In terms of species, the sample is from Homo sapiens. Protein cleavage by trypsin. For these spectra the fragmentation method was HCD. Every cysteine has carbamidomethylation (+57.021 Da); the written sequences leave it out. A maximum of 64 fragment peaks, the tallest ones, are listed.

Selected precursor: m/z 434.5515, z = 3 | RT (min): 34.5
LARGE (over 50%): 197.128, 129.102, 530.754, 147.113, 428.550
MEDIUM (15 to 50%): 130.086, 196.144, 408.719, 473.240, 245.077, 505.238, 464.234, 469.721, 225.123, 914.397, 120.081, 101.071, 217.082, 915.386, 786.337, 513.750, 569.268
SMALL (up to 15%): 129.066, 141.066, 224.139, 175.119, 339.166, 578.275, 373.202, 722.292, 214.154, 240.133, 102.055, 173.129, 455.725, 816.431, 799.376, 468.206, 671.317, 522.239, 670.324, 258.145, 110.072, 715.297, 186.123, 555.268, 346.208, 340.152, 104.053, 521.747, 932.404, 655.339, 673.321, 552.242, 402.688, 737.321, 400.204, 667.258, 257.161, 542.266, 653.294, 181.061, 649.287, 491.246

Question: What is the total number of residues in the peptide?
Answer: Length: 11 residues.

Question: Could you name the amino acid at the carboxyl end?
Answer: Lysine, written K.

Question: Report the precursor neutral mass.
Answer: From (m/z − 1.00728) × 3 we get 1300.633 Da.

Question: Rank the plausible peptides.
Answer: QLDEANREAQK (prob. 99%)

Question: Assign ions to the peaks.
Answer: {"y1+": 147.11, "y3+": 346.21, "y6++": 373.20, "y7+": 816.43, "y7++": 408.72, "y8++": 473.24, "y9++": 530.75, "b10++": 578.28, "y1-H2O+": 129.10, "y1-NH3+": 130.09, "y2-H2O+": 257.16, "y2-NH3+": 258.15, "y7-NH3++": 400.20, "y8-H2O++": 464.23, "y9-H2O++": 521.75, "y9-NH3++": 522.24, "b2-H2O+": 224.14, "b2-NH3+": 225.12, "b3-H2O+": 339.17, "b3-NH3+": 340.15, "b4-H2O+": 468.21, "b6-H2O+": 653.29, "b8-H2O++": 469.72, "b9-H2O++": 505.24, "b10-H2O++": 569.27, "a1+": 101.07, "a2+": 214.15, "precursor-H2O+++": 428.55, "internal-DE-CO": 217.08, "internal-DE": 245.08, "immonium E": 102.06}

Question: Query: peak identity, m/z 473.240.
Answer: At m/z 473.240 the ion is y8++, which denotes the last 8 residues (EANREAQK), charge 2+.